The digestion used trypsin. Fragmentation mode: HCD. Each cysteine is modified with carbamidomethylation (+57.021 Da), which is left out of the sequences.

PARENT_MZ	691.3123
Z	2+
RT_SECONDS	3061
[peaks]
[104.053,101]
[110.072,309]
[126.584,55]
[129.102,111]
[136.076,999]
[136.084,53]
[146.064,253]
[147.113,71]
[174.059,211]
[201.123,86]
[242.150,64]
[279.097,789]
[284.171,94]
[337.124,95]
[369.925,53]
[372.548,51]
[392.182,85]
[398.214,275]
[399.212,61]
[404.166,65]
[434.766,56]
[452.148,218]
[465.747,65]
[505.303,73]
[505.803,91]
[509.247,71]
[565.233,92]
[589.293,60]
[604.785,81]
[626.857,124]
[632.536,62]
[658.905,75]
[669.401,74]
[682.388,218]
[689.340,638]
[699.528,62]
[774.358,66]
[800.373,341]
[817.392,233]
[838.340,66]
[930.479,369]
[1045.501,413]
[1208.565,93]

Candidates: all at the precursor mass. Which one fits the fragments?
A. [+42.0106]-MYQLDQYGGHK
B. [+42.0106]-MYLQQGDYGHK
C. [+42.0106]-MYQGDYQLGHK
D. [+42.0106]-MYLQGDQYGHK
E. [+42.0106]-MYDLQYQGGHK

Answer: E
Matching b and y ions: 9 for A, 7 for B, 7 for C, 7 for D and 14 for E.

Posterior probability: 99%
Ions assigned:
mz,ion
104.05,imm M
110.07,imm H
129.10,y1-H2O+
136.08,imm Y
146.06,a1+
147.11,y1+
174.06,b1+
242.15,internal-LQ
279.10,internal-YD
284.17,y2+
337.12,b2+
392.18,internal-YDL
398.21,y4+
452.15,b3+
465.75,y8++
509.25,y5-NH3+
565.23,b4+
604.79,y10++
689.34,y6+
800.37,y7-NH3+
817.39,y7+
838.34,b6-H2O+
930.48,y8+
1045.50,y9+
1208.57,y10+